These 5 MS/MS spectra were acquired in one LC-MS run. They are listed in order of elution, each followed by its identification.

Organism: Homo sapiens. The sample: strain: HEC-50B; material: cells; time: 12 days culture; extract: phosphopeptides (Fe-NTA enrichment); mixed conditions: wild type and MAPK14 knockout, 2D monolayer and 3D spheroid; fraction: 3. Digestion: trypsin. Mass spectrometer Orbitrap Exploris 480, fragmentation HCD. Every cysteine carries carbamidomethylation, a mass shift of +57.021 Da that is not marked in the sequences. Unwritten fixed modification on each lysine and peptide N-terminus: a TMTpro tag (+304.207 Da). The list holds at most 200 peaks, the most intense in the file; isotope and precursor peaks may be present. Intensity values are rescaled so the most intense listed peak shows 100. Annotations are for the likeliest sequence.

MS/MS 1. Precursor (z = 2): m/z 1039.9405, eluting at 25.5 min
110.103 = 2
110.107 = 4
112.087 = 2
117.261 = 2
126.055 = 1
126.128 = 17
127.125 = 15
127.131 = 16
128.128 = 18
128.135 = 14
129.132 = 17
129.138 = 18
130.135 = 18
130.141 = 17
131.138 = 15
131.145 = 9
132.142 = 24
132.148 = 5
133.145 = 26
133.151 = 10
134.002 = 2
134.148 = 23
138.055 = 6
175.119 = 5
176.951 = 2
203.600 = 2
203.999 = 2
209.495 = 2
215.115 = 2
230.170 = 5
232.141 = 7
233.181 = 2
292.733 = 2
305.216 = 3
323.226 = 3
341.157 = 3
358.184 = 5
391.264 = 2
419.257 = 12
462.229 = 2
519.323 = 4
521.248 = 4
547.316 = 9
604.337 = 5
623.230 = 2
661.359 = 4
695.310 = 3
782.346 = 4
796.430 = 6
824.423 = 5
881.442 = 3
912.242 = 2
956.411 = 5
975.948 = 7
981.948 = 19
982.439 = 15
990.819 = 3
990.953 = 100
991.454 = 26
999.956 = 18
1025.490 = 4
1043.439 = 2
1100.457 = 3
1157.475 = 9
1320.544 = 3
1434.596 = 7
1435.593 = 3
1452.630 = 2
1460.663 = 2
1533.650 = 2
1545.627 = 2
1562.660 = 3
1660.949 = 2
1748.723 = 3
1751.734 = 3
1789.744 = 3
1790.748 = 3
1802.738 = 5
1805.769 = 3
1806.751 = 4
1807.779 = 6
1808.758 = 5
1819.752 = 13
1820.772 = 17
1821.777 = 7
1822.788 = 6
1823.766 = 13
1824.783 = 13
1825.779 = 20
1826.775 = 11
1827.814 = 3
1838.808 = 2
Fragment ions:
y1 175.12
y2 232.14
b1 419.26
b2 547.32
b3 604.34
b4 661.36
b5 824.42
b6 881.44
b8 1025.49
b13 1460.66
y2-NH3 215.12
y4-H3PO4 358.18
y5-H3PO4 521.25
y7-H3PO4 695.31
y8-H3PO4 782.35
y10-H3PO4 956.41
y11-H3PO4 1043.44
y12-H3PO4 1100.46
y13-H3PO4 1157.48
y14-H3PO4 1320.54
y16-H3PO4 1434.60
y17-H3PO4 1562.66
a1 391.26
a2 519.32
a5 796.43
p-H3PO4 2+ 990.95
imm. R-NH3 112.09
tag ion 305.22
reporter ion 126.13
reporter ion 127.13
reporter ion 127.13
reporter ion 128.13
reporter ion 128.14
reporter ion 129.13
reporter ion 129.14
reporter ion 130.14
reporter ion 130.14
reporter ion 131.14
reporter ion 131.15
reporter ion 132.14
reporter ion 132.15
reporter ion 133.15
reporter ion 133.15
reporter ion 134.15
p-H3PO4 2+ M+1 991.45
y16-H3PO4 M+1 1435.59
Top candidate: NQGGYGGSSSSSSYGS[Phospho]GR - 0.99
Chemical formula: C74[13C]7H125N24[15N]2O36P

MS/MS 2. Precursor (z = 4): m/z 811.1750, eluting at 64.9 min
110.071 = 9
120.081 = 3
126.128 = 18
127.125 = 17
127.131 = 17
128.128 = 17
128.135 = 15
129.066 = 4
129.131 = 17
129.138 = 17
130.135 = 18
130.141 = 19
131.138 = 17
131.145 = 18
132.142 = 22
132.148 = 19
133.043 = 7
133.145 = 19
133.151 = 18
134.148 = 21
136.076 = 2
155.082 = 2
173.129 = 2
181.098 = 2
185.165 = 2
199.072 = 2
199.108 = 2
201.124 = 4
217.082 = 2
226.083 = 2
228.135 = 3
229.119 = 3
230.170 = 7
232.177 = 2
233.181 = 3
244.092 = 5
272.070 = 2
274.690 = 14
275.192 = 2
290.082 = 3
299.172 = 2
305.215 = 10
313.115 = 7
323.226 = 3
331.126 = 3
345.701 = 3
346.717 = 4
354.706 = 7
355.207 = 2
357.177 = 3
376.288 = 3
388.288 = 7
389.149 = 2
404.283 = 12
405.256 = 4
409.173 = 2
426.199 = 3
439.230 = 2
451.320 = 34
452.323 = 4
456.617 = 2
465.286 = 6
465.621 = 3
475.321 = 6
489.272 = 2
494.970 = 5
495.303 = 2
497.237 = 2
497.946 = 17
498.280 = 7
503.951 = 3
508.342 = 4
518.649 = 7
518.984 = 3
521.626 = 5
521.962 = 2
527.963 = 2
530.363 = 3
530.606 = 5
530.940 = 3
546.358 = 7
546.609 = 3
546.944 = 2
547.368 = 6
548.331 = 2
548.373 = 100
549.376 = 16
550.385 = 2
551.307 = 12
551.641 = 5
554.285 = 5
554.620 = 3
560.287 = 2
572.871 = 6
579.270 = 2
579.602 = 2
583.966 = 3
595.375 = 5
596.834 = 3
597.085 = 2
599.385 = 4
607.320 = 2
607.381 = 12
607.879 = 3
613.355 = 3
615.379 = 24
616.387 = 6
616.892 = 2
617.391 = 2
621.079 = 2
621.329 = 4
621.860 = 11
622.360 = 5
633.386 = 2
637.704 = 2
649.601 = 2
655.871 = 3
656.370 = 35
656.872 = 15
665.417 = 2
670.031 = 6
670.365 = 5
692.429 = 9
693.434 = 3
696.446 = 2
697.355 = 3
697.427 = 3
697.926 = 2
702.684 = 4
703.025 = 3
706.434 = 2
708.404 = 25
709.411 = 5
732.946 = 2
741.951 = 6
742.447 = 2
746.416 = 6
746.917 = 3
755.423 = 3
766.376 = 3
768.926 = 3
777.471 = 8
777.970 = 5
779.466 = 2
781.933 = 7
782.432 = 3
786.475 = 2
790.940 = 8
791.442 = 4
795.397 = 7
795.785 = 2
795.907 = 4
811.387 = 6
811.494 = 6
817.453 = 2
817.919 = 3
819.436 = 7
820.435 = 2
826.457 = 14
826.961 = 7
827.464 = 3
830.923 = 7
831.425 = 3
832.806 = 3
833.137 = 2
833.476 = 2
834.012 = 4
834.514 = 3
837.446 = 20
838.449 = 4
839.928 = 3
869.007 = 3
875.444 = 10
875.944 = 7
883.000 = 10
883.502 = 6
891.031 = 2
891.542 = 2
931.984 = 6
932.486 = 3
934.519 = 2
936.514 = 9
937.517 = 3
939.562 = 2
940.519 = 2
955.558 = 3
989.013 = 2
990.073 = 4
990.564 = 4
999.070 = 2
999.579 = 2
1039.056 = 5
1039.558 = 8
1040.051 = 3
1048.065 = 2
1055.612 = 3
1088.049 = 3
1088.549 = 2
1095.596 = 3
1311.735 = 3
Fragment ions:
y1 451.32
y2 548.37
y2 2+ 274.69
y3 708.40
y3 2+ 354.71
y4 837.45
y5 936.51
b1 404.28
b2 475.32
b3 546.36
b6 2+ 621.86
b10 2+ 839.93
b11 2+ 875.44
b12 2+ 931.98
b13 2+ 989.01
y2-H2O 530.36
y4-H2O 819.44
b4-H3PO4 615.38
b6-H3PO4 2+ 572.87
b7-H3PO4 1311.74
b7-H3PO4 2+ 656.37
b9-H3PO4 2+ 755.42
b9-H2O 2+ 795.40
b10-H3PO4 2+ 790.94
b10-H2O 2+ 830.92
b11-H3PO4 2+ 826.46
b12-H3PO4 2+ 883.00
b15-H3PO4 2+ 1048.07
b15-H2O 2+ 1088.05
a1 376.29
int SL-CO 173.13
int PT-H2O 181.10
int ES-H2O 199.07
int PT 199.11
int SL 201.12
int ES 217.08
int NE-H2O 226.08
int LN 228.14
int VE 229.12
int NE 244.09
int EC-H2O 272.07
int EC 290.08
int ALN 299.17
int NES-H2O 313.12
int NES 331.13
int LNE 357.18
int VEC 389.15
imm. C(cam) 133.04
tag ion 305.22
reporter ion 126.13
reporter ion 127.13
reporter ion 127.13
reporter ion 128.13
reporter ion 128.14
reporter ion 129.13
reporter ion 129.14
reporter ion 130.14
reporter ion 130.14
reporter ion 131.14
reporter ion 131.15
reporter ion 132.14
reporter ion 132.15
reporter ion 133.15
reporter ion 133.15
reporter ion 134.15
y2 2+ M+1 275.19
y3 2+ M+1 355.21
y1 M+1 452.32
y2 M+1 549.38
y2 M+2 550.39
b4-H3PO4 M+1 616.39
b4-H3PO4 M+2 617.39
b6 2+ M+1 622.36
b7-H3PO4 2+ M+1 656.87
y3 M+1 709.41
b10-H3PO4 2+ M+1 791.44
y4-H2O M+1 820.44
b11-H3PO4 2+ M+1 826.96
b11-H3PO4 2+ M+2 827.46
b10-H2O 2+ M+1 831.43
y4 M+1 838.45
b11 2+ M+1 875.94
b12-H3PO4 2+ M+1 883.50
b12 2+ M+1 932.49
y5 M+1 937.52
b15-H2O 2+ M+1 1088.55
Top candidate: VAAS[Phospho]PKS[Phospho]PTAALNESLVECPK - 0.99
Chemical formula: C117[13C]21H234N28[15N]6O47P2S
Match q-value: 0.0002

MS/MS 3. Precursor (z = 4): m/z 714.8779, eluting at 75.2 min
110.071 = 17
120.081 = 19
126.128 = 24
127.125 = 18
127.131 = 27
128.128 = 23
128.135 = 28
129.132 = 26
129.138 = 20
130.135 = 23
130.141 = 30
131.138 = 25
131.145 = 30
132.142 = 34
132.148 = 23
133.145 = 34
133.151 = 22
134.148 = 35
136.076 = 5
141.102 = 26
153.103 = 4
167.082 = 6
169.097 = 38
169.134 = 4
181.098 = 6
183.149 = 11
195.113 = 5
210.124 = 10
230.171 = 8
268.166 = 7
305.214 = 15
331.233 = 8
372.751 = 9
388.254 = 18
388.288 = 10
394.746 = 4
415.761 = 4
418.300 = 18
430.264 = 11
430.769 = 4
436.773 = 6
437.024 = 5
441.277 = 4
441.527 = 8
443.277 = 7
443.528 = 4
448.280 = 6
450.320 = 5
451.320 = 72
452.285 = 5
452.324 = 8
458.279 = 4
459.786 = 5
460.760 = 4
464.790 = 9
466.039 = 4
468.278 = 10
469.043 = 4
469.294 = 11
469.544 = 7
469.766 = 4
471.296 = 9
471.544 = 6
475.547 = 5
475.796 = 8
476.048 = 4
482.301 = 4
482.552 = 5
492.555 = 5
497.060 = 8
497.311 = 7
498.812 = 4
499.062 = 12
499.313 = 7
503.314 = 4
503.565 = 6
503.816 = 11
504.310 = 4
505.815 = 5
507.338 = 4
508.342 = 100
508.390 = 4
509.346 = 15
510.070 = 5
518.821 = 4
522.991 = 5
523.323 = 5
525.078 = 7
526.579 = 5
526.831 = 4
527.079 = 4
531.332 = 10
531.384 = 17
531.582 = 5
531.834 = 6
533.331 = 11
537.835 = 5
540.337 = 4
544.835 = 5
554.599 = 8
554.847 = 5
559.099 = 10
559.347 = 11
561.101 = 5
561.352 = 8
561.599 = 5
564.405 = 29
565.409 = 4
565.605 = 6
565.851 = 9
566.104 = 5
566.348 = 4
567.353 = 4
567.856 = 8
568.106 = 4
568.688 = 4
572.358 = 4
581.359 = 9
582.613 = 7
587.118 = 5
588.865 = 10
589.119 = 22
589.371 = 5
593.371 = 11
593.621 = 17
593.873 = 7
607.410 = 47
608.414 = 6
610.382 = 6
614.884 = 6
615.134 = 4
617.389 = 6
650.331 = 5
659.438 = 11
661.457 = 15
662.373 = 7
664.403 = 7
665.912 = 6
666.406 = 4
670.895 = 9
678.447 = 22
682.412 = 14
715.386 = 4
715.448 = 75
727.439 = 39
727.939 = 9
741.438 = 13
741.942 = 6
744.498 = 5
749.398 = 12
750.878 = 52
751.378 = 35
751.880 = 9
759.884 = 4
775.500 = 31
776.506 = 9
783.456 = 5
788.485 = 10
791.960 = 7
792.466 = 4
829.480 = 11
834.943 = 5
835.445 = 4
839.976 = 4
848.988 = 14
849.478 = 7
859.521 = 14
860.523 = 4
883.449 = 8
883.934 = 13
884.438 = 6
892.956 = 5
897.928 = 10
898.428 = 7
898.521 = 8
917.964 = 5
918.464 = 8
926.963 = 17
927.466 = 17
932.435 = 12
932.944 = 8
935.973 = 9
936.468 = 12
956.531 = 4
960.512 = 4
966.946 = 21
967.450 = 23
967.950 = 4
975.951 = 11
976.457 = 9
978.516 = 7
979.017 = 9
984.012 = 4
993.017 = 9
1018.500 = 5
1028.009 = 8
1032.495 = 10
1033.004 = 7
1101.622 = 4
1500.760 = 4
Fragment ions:
y1 451.32
y2 508.34
y3 607.41
y4 678.45
y5 775.50
y5 2+ 388.25
b1 468.28
b2 581.36
b3 682.41
b4 829.48
b5 960.51
b12 2+ 897.93
y9-H2O 2+ 572.36
b3-H2O 664.40
b10-H3PO4 1500.76
b10-H3PO4 2+ 750.88
b13-H2O 2+ 932.44
b14-H3PO4 2+ 935.97
b14-H2O 2+ 975.95
b15-H2O 2+ 1032.50
int PAV 268.17
imm. F 120.08
imm. Y 136.08
tag ion 305.21
reporter ion 126.13
reporter ion 127.13
reporter ion 127.13
reporter ion 128.13
reporter ion 128.14
reporter ion 129.13
reporter ion 129.14
reporter ion 130.14
reporter ion 130.14
reporter ion 131.14
reporter ion 131.15
reporter ion 132.14
reporter ion 132.15
reporter ion 133.15
reporter ion 133.15
reporter ion 134.15
y1 M+1 452.32
y2 M+1 509.35
y3 M+1 608.41
b10-H3PO4 2+ M+1 751.38
b10-H3PO4 2+ M+2 751.88
y5 M+1 776.51
b12 2+ M+1 898.43
b13-H2O 2+ M+1 932.94
b14-H3PO4 2+ M+1 936.47
b14-H2O 2+ M+1 976.46
b15-H2O 2+ M+1 1033.00
Top candidate: YLTFMEERGS[Phospho]PVSSLPAVGK - 0.98
Chemical formula: C113[13C]14H205N26[15N]4O39PS
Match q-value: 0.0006

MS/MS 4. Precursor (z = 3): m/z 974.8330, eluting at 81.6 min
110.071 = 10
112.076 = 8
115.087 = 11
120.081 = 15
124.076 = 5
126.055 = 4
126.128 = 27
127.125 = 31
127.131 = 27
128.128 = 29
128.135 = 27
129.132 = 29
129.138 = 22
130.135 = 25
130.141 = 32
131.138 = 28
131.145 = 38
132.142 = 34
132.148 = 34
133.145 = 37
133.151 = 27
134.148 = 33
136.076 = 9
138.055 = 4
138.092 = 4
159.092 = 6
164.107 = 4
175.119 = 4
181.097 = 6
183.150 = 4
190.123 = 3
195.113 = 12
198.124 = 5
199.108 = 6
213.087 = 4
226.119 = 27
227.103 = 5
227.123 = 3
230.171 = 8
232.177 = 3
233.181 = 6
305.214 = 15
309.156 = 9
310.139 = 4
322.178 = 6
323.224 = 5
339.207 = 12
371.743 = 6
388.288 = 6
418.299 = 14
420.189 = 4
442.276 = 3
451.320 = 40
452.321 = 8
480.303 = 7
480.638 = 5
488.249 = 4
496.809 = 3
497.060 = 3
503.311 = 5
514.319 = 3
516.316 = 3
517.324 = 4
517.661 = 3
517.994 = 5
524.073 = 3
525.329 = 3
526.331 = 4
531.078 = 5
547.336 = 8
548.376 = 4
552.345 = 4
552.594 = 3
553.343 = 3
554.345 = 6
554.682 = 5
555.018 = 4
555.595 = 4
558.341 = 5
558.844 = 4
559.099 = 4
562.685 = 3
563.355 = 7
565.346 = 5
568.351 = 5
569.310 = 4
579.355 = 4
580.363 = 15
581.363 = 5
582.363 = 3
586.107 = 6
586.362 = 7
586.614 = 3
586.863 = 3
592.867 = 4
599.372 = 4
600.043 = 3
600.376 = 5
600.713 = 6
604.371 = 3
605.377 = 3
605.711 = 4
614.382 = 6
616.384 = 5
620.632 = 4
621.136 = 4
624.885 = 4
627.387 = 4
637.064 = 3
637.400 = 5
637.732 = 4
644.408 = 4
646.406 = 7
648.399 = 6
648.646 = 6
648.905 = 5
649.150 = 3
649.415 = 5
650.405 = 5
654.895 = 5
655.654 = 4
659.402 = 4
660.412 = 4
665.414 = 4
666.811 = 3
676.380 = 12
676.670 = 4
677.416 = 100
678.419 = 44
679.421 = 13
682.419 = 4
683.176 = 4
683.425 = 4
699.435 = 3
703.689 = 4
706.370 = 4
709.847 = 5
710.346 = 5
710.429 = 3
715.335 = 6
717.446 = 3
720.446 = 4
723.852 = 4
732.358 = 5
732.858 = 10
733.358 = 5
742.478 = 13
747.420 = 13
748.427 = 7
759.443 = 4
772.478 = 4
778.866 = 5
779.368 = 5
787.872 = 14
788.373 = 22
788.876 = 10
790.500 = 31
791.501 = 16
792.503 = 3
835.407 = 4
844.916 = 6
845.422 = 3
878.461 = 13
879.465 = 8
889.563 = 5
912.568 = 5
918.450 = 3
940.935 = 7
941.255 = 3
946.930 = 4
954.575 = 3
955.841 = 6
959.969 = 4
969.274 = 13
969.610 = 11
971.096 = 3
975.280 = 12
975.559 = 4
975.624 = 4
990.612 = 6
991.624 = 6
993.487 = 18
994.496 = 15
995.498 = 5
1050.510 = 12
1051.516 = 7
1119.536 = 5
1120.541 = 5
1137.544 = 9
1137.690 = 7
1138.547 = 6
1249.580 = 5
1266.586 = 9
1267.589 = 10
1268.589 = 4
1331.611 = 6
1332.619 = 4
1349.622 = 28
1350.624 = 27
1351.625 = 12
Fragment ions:
y1 451.32
y2 580.36
y3 677.42
y4 790.50
y5 889.56
y6 990.61
y7 1137.69
b1 418.30
b2 547.34
b3 676.38
b4 747.42
b5 878.46
b6 993.49
b7 1050.51
b8 1137.54
b9 1266.59
y3-H2O 659.40
b8-H2O 1119.54
b10-H3PO4 1349.62
int PQ-CO 198.12
int PE-CO 199.11
int PQ 226.12
int PE 227.10
imm. F 120.08
tag ion 305.21
reporter ion 126.13
reporter ion 127.13
reporter ion 127.13
reporter ion 128.13
reporter ion 128.14
reporter ion 129.13
reporter ion 129.14
reporter ion 130.14
reporter ion 130.14
reporter ion 131.14
reporter ion 131.15
reporter ion 132.14
reporter ion 132.15
reporter ion 133.15
reporter ion 133.15
reporter ion 134.15
int PQ M+1 227.12
y1 M+1 452.32
y2 M+1 581.36
y2 M+2 582.36
y3 M+1 678.42
y3 M+2 679.42
b4 M+1 748.43
y4 M+1 791.50
y4 M+2 792.50
b5 M+1 879.47
y6 M+1 991.62
b6 M+1 994.50
b6 M+2 995.50
b7 M+1 1051.52
b8-H2O M+1 1120.54
b8 M+1 1138.55
b9 M+1 1267.59
b9 M+2 1268.59
b10-H3PO4 M+1 1350.62
b10-H3PO4 M+2 1351.63
Top candidate: IEEAMDGSET[Phospho]PQLFTVLPEK - 0.99
Chemical formula: C114[13C]14H207N24[15N]4O44PS
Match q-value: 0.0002

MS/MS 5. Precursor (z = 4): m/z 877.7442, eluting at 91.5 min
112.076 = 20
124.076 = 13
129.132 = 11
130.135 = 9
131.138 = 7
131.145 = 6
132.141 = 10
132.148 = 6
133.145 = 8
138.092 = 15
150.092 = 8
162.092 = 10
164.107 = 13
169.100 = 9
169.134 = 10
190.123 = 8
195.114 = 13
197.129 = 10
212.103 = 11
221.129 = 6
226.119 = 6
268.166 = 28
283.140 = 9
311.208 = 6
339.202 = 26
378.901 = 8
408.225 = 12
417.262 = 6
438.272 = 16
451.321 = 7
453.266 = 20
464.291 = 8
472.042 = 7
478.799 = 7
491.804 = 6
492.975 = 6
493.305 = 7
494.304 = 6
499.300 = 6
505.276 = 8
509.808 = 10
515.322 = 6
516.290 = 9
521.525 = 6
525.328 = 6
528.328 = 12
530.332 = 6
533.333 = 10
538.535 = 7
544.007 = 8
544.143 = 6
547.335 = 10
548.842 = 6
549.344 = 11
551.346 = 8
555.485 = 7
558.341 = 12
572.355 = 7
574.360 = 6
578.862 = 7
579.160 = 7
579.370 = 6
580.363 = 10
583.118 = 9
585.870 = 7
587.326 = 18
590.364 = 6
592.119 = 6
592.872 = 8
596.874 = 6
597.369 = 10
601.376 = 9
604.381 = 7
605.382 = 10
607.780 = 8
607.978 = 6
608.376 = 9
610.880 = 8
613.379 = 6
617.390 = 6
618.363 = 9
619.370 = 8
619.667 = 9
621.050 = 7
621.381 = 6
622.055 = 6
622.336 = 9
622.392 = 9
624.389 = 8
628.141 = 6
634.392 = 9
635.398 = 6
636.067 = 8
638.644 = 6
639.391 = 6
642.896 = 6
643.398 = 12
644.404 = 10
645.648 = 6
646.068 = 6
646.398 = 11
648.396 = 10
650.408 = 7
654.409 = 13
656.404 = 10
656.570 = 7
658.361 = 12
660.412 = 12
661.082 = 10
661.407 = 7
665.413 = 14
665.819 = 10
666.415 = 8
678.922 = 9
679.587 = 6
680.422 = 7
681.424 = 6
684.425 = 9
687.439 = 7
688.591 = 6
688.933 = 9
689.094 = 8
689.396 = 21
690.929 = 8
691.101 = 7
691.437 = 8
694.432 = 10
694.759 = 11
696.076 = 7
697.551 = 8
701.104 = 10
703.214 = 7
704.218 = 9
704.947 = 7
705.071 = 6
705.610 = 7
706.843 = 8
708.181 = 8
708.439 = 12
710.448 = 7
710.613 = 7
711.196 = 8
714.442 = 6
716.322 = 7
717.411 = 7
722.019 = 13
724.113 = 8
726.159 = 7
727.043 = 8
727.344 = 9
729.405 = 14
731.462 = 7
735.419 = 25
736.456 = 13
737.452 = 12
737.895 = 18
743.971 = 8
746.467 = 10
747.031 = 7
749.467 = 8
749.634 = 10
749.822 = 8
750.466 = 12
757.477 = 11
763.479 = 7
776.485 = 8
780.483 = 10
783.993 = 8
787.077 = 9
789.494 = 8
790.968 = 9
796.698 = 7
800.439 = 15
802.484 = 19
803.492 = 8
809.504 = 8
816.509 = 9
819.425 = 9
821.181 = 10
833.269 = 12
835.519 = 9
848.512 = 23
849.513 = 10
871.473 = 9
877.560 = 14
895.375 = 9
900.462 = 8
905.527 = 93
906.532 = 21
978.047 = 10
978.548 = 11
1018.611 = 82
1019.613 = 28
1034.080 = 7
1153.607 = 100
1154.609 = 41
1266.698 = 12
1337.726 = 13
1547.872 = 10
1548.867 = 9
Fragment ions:
y6 516.29
y7 587.33
y8 658.36
y9 729.41
y10 800.44
y11 871.47
y14 1153.61
y15 1266.70
y16 1337.73
y18 1547.87
b3 622.34
b4 735.42
b5 848.51
b6 905.53
b7 1018.61
y23-H3PO4 2+ 978.05
b4-H2O 717.41
int PGA 226.12
int GLP 268.17
int PNA 283.14
int PVAA 339.20
int PVAAV 438.27
reporter ion 129.13
reporter ion 130.14
reporter ion 131.14
reporter ion 131.15
reporter ion 132.14
reporter ion 132.15
reporter ion 133.15
b5 M+1 849.51
b6 M+1 906.53
y23-H3PO4 2+ M+1 978.55
b7 M+1 1019.61
y14 M+1 1154.61
y18 M+1 1548.87
Top candidate: ETSLLGLPVAAVPGALS[Phospho]PLAIPNAAAAAAAAAAGR - 0.90
Chemical formula: C147[13C]7H261N40[15N]2O48P
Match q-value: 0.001